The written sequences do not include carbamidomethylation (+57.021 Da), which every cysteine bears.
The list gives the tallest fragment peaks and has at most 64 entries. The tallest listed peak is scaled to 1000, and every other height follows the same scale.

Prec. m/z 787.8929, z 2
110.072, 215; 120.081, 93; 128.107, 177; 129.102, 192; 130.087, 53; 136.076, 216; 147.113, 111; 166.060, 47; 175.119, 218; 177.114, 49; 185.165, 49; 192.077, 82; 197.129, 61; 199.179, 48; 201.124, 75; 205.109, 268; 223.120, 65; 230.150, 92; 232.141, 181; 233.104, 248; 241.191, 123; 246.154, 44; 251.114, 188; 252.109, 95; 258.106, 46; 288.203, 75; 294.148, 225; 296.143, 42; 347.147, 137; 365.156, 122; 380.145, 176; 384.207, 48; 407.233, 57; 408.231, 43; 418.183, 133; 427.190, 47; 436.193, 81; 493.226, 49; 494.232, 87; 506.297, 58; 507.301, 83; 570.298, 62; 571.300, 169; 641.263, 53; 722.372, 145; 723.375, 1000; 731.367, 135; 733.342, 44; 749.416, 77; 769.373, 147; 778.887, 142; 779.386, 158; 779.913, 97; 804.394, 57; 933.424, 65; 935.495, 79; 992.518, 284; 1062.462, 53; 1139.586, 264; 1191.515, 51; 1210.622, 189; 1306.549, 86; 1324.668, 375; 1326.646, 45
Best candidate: (ac)-AHNAFGGEGVYAIAR, 70%; alternatively other, 30%
Measured neutral mass: 1573.771 Da
Identified fragments: 110.072 = H immonium, 120.081 = F immonium, 136.076 = Y immonium, 175.119 = y1, 223.120 = a2, 233.104 = b2-H2O, 246.154 = y2, 251.114 = b2, 252.109 = int. HN, 347.147 = b3-H2O, 365.156 = b3, 418.183 = b4-H2O, 436.193 = b4, 570.298 = y11²⁺, 731.367 = y14²⁺, 778.887 = precursor-H2O²⁺, 779.386 = precursor-H2O²⁺ isotope, 935.495 = y9, 992.518 = y10, 1139.586 = y11, 1210.622 = y12, 1324.668 = y13

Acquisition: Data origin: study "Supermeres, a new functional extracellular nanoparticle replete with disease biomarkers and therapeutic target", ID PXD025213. The sample was taken from Homo sapiens. Proteins were cut into peptides with trypsin. MS instrument: Q Exactive Plus | fragmentation: HCD.